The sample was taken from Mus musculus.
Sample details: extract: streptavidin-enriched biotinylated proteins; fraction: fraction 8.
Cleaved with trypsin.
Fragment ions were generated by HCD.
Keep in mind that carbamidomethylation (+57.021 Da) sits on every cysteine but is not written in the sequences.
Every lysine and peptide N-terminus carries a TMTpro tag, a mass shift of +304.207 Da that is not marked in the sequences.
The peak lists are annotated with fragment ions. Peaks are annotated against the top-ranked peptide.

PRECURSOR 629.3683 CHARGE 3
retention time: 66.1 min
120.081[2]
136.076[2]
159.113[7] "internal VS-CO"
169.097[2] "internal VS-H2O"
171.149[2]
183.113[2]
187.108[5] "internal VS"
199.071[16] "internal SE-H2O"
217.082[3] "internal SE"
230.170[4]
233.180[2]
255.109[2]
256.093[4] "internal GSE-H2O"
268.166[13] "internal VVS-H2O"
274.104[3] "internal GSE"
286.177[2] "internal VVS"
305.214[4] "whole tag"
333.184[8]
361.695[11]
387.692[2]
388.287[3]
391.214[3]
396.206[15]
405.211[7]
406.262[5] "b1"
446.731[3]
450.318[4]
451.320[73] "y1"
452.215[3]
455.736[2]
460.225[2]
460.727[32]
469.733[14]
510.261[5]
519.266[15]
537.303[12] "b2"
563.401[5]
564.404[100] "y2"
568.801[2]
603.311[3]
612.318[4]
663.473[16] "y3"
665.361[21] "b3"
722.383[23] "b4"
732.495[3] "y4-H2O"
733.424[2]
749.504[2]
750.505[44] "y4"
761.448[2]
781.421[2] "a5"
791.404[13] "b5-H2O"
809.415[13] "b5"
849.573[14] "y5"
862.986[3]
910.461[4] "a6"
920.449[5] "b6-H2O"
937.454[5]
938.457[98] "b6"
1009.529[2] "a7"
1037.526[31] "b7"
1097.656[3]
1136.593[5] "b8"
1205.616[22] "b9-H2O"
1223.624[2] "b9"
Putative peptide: TMQGSEVVSVLK (99%)
Mods: only the fixed ones
Calculated monoisotopic mass: 1885.0840 Da
Backbone bonds with an ion: 11 of 11
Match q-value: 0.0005
Source protein: Programmed cell death 6-interacting protein (Pdcd6ip, Q9WU78)
Location: 542-553
Protein's organism: Mus musculus
Observed mass: 1885.083 Da
Order not shown by the fragments: none